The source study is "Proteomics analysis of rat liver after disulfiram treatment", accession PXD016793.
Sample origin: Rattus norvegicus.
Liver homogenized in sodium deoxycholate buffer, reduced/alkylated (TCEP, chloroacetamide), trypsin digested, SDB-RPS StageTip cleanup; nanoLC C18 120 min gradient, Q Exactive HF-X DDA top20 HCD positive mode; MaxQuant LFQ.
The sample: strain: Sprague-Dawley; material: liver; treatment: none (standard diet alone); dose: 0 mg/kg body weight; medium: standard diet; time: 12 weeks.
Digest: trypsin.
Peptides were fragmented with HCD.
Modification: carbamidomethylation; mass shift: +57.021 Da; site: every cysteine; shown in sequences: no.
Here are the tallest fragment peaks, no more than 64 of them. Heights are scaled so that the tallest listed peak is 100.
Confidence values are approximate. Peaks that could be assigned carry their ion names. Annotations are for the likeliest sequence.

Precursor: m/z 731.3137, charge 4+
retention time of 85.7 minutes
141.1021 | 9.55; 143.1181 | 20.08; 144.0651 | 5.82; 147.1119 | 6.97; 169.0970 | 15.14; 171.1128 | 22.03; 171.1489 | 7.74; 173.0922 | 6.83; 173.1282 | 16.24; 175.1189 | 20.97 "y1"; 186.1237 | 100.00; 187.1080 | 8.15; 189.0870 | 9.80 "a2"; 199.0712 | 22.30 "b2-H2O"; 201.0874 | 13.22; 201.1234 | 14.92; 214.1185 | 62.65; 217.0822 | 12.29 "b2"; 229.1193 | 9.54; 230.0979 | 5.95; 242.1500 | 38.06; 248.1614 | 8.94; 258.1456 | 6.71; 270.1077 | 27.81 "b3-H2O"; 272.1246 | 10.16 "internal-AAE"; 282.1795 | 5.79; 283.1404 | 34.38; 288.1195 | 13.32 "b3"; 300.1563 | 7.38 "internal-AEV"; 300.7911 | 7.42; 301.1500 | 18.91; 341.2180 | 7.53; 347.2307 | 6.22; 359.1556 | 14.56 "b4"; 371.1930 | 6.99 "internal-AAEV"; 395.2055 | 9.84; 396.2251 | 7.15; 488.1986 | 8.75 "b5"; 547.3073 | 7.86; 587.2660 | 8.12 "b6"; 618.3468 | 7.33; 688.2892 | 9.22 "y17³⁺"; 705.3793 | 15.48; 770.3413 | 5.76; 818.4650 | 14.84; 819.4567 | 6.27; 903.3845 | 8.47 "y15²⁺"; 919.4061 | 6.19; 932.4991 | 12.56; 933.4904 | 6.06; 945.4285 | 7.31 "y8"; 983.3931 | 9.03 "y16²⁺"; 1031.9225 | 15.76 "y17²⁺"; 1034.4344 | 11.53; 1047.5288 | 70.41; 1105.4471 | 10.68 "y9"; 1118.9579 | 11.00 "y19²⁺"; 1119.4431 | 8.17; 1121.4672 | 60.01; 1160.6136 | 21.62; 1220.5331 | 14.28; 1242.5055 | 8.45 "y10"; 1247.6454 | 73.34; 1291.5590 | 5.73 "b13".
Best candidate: DTAAEVVSSPCSSLEFHCGSSECIHR, secure
Modified residues: only the fixed ones
Elemental formula: C118H184N36O45S3
Monoisotopic mass: 2921.2378 Da
Error: -4.2 ppm
Explained intensity: 23%
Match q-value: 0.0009
Source protein: Low-density lipoprotein receptor (Ldlr, P35952)
Protein's organism: Rattus norvegicus
Measured neutral mass: 2921.226 Da